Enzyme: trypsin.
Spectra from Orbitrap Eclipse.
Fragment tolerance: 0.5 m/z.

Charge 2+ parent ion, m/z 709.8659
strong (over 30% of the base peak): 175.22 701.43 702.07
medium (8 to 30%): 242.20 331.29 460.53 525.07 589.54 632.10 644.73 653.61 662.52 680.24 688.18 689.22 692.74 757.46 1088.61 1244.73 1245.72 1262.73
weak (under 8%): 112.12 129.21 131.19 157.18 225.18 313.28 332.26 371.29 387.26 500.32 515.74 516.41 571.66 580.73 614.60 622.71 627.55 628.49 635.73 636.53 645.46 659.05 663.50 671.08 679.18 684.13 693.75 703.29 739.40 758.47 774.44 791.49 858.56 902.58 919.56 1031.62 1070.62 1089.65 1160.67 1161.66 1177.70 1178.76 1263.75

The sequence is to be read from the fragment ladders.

A precursor at m/z 709.8659 with charge 2+ means a neutral mass of 1417.717 Da.

y ladder, read from the C-terminal end, beginning with water plus a proton (19.018):
y1 175.22: +156.20 = R
y2 331.29: +156.07 = R
y ion 662.52: +331.23 = residues not identified by this step
y ion 791.49: +128.97 = E
y ion 919.56: +128.07 = K/Q
y ion 1177.70: +258.14 = possibly E + E
From the last y ion up to MH+: 241.02 = a gap, perhaps K/Q + L/I

The b series goes from the N-terminus, and its starting value is a proton (1.007):
b2 242.20: +241.19 = a gap, perhaps K/Q + L/I
b3 371.29: +129.09 = E
b4 500.32: +129.03 = E
b5 628.49: +128.17 = K/Q
b6 757.46: +128.97 = E
b7 858.56: +101.10 = T
b9 1088.61: +230.05 = a gap, perhaps D + D, or E + T, or M + V
b10 1244.73: +156.12 = R
Delta mass, final b ion to full peptide (MH+ minus water): 155.98 = R

So far the sequence reads [241.19]EE(K/Q)ET[230.05]RR, with masses in place of the unread parts.

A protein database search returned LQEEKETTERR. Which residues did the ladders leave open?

241.19 = LQ (calculated 241.143)
230.05 = TE (calculated 230.090)
The whole peptide comes to 1417.716 Da, against 1417.717 measured.

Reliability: 99%
Explained peaks: 175.22 y1 | 331.29 y2 | 662.52 y5 | 791.49 y6 | 919.56 y7 | 525.07 y8^2+ | 1177.70 y9 | 589.54 y9^2+ | 653.61 y10^2+ | 242.20 b2 | 371.29 b3 | 500.32 b4 | 628.49 b5 | 757.46 b6 | 858.56 b7 | 1088.61 b9 | 1244.73 b10 | 157.18 y1-H2O | 313.28 y2-H2O | 645.46 y5-NH3 | 774.44 y6-NH3 | 902.58 y7-NH3 | 1031.62 y8-NH3 | 1160.67 y9-NH3 | 225.18 b2-NH3 | 739.40 b6-H2O | 1070.62 b9-H2O | 460.53 y7^2+ or y3 | 663.50 y5 isotope | 758.47 b6 isotope | 1089.65 b9 isotope | 1161.66 y9-NH3 isotope | 1178.76 y9 isotope | 1245.72 b10 isotope